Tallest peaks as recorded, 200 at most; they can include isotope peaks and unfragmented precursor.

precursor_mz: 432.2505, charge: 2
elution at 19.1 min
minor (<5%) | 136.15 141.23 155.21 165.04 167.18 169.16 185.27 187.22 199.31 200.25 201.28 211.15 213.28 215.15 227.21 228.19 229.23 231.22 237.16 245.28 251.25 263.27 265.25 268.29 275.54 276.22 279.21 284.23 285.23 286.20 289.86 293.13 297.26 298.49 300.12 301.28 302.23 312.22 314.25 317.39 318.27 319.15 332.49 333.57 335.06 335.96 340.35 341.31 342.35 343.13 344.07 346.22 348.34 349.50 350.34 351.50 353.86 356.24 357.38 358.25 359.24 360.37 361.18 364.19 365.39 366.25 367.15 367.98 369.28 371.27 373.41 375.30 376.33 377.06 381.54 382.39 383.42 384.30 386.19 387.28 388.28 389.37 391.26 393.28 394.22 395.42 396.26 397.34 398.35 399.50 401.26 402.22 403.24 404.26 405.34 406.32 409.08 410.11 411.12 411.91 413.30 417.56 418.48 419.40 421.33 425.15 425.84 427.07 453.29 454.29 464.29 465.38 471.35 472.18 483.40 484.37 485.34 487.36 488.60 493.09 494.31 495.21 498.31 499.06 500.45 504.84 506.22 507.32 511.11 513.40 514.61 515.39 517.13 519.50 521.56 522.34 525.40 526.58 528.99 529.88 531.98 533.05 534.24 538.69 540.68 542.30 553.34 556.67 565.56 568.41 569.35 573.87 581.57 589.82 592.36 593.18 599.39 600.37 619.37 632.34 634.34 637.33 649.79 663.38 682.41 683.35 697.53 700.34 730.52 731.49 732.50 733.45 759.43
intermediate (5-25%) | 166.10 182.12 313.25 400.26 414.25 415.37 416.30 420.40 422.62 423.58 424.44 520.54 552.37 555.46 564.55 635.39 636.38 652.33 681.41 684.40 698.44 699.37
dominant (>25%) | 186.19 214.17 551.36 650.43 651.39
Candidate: NVVSAKVF (very high, 99%)
Precursor error: -5.6 ppm
Protein match: CUGBP Elav-like family member 1 (CELF1, Q92879)
Position in protein: 426-433
Order taken from the database: N1-V2
Peak annotations: y(1) = 166.10 | a(2) = 186.19 | b(2) = 214.17 | y(2) = 265.25 | a(3) = 285.23 | b(3) = 313.25 | y(3) = 393.28 | b(4) = 400.26 | b(4) iso1 = 401.26 | prec-18^2 = 423.58 | y(4) = 464.29 | b(5) = 471.35 | b(5) iso1 = 472.18 | y(5) = 551.36 | y(5) iso1 = 552.37 | b(6) = 599.39 | b(6) iso1 = 600.37 | y(6) = 650.43 | y(6) iso1 = 651.39 | b(7)-17 = 681.41 | b(7)-17 iso1 = 682.41 | b(7) = 698.44 | y(7)-18 = 731.49 | y(7)-18 iso1 = 732.50

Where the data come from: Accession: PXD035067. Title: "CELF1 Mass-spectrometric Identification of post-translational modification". Species: Homo sapiens. The sample: strain: MCF-10A; material: cells, GFP-CELF1 immunoprecipitate gel band; genotype: overexpression of GFP-tagged wild-type CELF1; extract: chymotrypsin digest. The protein sample was treated with chymotrypsin for digestion. MS/MS on Orbitrap Fusion Lumos, fragmentation by CID. Fragment masses are of low resolution, good to about 0.5 m/z.